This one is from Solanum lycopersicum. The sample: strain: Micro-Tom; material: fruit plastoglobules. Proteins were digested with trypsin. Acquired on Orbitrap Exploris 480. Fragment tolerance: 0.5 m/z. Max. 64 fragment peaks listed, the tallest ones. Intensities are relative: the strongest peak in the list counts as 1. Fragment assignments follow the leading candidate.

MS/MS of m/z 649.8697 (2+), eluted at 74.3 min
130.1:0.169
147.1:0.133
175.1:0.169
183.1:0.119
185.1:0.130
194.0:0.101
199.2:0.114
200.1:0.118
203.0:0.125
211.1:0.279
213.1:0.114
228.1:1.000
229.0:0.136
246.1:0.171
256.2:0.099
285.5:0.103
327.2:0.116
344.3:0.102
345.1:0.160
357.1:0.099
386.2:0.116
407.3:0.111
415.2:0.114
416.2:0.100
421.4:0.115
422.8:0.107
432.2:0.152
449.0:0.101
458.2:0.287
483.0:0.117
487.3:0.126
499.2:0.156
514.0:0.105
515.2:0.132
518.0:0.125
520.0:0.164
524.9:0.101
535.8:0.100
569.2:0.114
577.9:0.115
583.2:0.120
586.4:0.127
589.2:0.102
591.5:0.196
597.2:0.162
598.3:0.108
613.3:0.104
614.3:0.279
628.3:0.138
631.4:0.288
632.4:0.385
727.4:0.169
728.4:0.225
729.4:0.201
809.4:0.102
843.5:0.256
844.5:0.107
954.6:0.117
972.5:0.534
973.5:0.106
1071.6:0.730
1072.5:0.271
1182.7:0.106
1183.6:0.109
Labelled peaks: 147.1 is y1 +K; 246.1 is y2 +V; 345.1 is y3 +V; 458.2 is y4 +L; 728.4 is y7 +GNV; 843.5 is y8 +D; 972.5 is y9 +E; 1071.6 is y10 +V; 228.1 is b2 +VQ; 327.2 is b3 +V; 628.3 is b6 +EDG; 130.1 is y1-NH3; 211.1 is b2-NH3; 200.1 is a2; 954.6 is b9 or y9-H2O; 844.5 is y8 isotope; 973.5 is y9 isotope; 1072.5 is y10 isotope
Peptide: VQVEDGNVLVVK (0.99)
Modified residues: none
Monoisotopic mass: 1297.7242 Da
Error: +0.5 ppm
Matched intensity: 44%
Protein match: Uncharacterized protein (LOC101268271, A0A3Q7G024)
Residues: 53-64
Protein's organism: Solanum lycopersicum